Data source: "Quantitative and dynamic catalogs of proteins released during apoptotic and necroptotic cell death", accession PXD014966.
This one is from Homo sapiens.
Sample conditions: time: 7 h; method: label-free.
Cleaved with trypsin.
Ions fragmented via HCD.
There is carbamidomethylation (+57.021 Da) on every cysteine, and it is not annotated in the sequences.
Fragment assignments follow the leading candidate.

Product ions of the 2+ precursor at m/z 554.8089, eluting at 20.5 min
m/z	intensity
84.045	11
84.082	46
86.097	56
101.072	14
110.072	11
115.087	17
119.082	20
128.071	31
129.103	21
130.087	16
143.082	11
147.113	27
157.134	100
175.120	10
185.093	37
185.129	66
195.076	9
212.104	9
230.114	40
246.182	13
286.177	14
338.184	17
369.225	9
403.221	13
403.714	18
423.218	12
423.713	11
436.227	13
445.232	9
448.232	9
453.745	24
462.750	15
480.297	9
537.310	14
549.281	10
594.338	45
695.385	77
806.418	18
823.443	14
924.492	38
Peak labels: 84.045 -> immonium Q-NH3; 84.082 -> immonium K-NH3; 86.097 -> immonium L/I; 101.072 -> immonium Q; 110.072 -> immonium H; 129.103 -> y1-H2O; 130.087 -> y1-NH3; 147.113 -> y1; 157.134 -> a2; 185.129 -> b2; 212.104 -> int(GGP); 230.114 -> int(TQ); 246.182 -> y2; 286.177 -> b3; 403.221 -> y8-H2O++; 403.714 -> y8-NH3++; 423.218 -> b9-H2O++; 423.713 -> b9-NH3++; 453.745 -> y9-H2O++; 462.750 -> y9++; 480.297 -> y4; 594.338 -> y6; 695.385 -> y7; 806.418 -> y8-NH3; 823.443 -> y8; 924.492 -> y9
Candidate: ALTQTGGPHVK
Probability: 99%
Modifications: none; Precursor error: -0.4 ppm; Explained intensity: 77%; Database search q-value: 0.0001; Source protein: Filamin-A (FLNA, P21333); Neutral mass: 1107.603 Da; Stretches of unproven order: A1-L2, P8-H9